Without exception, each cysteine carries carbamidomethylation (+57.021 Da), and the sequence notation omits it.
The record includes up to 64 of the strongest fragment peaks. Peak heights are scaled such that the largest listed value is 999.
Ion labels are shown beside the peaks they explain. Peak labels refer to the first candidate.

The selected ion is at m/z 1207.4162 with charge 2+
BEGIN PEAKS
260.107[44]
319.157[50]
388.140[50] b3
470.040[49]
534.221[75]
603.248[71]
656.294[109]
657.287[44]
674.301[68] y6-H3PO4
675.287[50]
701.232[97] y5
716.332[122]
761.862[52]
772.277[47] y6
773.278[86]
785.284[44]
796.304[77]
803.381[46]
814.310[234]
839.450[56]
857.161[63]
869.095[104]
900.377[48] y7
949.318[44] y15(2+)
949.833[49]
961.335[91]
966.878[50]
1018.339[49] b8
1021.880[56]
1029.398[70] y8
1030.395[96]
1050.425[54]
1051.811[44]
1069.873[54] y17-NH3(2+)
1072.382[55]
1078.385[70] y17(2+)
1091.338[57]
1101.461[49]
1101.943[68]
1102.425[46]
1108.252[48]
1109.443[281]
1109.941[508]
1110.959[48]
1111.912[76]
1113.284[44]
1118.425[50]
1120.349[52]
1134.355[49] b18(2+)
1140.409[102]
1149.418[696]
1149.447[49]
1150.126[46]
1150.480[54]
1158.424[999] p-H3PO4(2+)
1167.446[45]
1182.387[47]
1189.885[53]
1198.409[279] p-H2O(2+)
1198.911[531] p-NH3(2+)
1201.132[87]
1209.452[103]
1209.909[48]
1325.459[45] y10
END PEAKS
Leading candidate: EEEEDEQEAS(ph)EEKAS(ph)EEEK
Estimated probability: 99%
Calculated monoisotopic mass: 2412.8255 Da
Precursor mass error: -3.2 ppm
Share of listed intensity explained: 36%
Cleavages seen: 10 of 18
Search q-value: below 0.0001
Protein match: Protein Z-dependent protease inhibitor (SERPINA10, Q9UK55)
Taxon: Homo sapiens

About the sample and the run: The biological material was derived from Homo sapiens. The protease here was trypsin. The experiment used autoflex as its mass spectrometer.